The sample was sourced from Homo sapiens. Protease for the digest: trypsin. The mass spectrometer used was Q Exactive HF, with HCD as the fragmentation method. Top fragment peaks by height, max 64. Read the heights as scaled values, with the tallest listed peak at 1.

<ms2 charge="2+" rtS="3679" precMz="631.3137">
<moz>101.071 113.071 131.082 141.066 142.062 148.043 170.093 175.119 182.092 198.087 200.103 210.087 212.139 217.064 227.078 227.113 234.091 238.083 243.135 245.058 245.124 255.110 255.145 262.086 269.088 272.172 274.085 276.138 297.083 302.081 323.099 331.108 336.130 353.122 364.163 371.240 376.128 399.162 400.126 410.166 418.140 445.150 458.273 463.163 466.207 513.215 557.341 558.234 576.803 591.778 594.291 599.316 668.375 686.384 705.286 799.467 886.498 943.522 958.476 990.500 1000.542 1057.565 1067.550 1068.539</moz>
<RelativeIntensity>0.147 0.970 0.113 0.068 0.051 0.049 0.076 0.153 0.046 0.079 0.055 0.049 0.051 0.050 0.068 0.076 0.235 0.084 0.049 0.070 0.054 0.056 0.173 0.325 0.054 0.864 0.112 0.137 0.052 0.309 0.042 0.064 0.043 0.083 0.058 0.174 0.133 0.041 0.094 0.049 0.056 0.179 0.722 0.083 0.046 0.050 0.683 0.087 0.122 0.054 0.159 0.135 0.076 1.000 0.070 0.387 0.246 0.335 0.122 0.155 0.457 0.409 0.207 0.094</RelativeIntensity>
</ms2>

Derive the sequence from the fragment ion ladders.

Precursor at m/z 631.3137 and 2+, hence neutral mass 1260.613 Da.

y ions: C-terminus first, starting mass water plus a proton (19.018):
y1 175.119: +156.101 = R
y2 272.172: +97.053 = P
y3 371.240: +99.068 = V
y4 458.273: +87.033 = S
y5 557.341: +99.068 = V
y6 686.384: +129.043 = E
y7 799.467: +113.083 = L/I
y8 886.498: +87.031 = S
y9 943.522: +57.024 = G
y10 1000.542: +57.020 = G
y11 1057.565: +57.023 = G
Mass difference, last y ion to MH+: 204.06 = a gap consistent with G + M(+15.99)

b fragments, read from the N-terminus, starting with one proton (1.007):
b2 262.086: +261.079 = a gap consistent with C(+57.02) + T, or M(+15.99) + N
b 376.128: +114.042 = possibly N, or G + G
b 463.163: +87.035 = S
b 705.286: +242.123 = a gap consistent with E + L/I, or K + N

Result: {204.06}GGGSLEVSVPR, incomplete where a mass is shown. L is written for L/I.

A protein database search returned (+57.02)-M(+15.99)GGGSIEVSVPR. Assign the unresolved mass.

204.06 = (+57.02)-M(+15.99) (calculated 204.057)
The whole peptide comes to 1260.613 Da, against 1260.613 measured.

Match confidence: strong, 90%
Explained peaks:
686.384,y_6
272.172,y_2
458.273,y_4
557.341,y_5
1000.542,y_10
1057.565,y_11
799.467,y_7
943.522,y_9
262.086,b_2
886.498,y_8
234.091,a_2
445.150,b_5-H2O
371.240,y_3
255.145,y_2-NH3
175.119,y_1
599.316,parent-CH4SO++
376.128,b_4
558.234,b_6-H2O
463.163,b_5
198.087,b_2-CH4SO
668.375,y_6-H2O
705.286,b_7
255.110,b_3-CH4SO
243.135,int IE
399.162,b_5-CH4SO